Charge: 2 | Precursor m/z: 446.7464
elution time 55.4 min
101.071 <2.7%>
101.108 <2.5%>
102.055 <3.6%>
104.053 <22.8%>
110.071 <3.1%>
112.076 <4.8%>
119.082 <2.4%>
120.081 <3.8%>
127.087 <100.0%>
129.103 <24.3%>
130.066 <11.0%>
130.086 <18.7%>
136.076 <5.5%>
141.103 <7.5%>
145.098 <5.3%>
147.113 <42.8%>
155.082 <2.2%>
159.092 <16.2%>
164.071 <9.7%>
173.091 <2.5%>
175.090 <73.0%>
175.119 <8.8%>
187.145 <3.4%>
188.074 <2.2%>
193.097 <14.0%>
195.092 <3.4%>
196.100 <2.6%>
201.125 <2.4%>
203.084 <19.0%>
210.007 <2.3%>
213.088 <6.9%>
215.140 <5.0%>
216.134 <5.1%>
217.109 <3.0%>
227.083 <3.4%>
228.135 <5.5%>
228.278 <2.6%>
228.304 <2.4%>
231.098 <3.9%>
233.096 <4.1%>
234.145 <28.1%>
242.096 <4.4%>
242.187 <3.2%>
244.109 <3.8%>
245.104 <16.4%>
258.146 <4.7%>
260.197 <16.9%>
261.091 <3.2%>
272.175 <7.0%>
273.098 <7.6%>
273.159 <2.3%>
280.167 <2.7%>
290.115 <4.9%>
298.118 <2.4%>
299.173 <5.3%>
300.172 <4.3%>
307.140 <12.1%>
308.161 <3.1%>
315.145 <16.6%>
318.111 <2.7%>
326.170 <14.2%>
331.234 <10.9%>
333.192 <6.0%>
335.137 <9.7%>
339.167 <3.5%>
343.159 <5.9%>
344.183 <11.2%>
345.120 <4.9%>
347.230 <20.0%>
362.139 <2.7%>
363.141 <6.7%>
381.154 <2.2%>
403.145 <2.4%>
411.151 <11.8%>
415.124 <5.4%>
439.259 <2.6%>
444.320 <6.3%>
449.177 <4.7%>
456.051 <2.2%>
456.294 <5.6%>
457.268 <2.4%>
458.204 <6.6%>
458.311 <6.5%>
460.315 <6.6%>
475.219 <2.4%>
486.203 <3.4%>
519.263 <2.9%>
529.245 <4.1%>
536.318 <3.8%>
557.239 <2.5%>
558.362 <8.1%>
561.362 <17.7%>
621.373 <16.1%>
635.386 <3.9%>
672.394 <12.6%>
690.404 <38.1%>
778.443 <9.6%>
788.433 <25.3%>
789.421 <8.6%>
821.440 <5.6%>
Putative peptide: AMETLLSK (firm)
Modifications: none
Molecular formula: C38H69N9O13S
Monoisotopic mass: 891.4736 Da
Matched intensity: 39%
Bonds covered: 7 of 7
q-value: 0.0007
Source protein: GB1/RHD3-type G domain-containing protein (101742225, A0A8R1WMJ9)
Location: 516-523
Fragment assignments: 101.108 = imm(K), 102.055 = imm(E), 104.053 = imm(M), 129.103 = y1-H2O, 130.086 = y1-NH3, 147.113 = y1, 175.090 = a2, 203.084 = b2, 216.134 = y2-H2O, 234.145 = y2, 326.170 = int(ETL-H2O), 344.183 = int(ETL), 347.230 = y3, 362.139 = int(MET), 457.268 = int(ETLL), 460.315 = y4, 561.362 = y5, 672.394 = y6-H2O, 690.404 = y6, 821.440 = y7

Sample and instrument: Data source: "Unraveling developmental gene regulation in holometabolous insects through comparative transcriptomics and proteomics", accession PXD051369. The sample under study is from Bombyx mori. Sample details: material: whole animal; time: pupa, day 3 post-pupation; stage: pupa. enzyme=trypsin. Acquired on Orbitrap Exploris 480 with HCD.